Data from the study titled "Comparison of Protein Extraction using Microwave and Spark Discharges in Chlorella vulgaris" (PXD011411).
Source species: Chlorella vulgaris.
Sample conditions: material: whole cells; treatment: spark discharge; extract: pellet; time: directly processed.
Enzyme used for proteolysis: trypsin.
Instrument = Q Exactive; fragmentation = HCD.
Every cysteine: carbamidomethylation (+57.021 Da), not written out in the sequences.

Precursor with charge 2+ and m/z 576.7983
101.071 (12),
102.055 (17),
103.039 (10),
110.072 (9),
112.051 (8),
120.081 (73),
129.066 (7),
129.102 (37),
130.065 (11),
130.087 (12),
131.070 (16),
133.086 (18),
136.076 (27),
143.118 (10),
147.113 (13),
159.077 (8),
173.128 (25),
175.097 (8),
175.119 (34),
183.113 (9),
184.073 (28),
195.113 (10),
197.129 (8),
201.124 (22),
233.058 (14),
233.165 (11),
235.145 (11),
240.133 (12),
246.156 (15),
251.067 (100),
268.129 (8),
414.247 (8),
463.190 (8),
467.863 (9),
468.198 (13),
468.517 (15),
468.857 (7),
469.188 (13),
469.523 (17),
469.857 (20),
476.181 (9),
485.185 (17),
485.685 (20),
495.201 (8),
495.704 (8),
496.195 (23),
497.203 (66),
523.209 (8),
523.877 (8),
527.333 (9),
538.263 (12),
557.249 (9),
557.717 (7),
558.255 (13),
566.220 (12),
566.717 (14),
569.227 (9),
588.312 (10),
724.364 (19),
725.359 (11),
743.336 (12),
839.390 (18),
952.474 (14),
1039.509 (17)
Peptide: ISLDSVFSER, confident
Precursor mass error: -0.2 ppm
Matched intensity: 24%
Bond coverage: 6 of 9
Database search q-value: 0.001
Protein match: Band 7 domain-containing protein (D9Q98_003945, A0A9D4TR16)
Protein positions: 180-189
Identified fragments: 102.06 [imm(E)], 120.08 [imm(F)], 173.13 [a2], 175.12 [y1], 183.11 [b2-H2O], 201.12 [b2], 538.26 [y4], 724.36 [y6], 839.39 [y7], 952.47 [y8], 1039.51 [y9]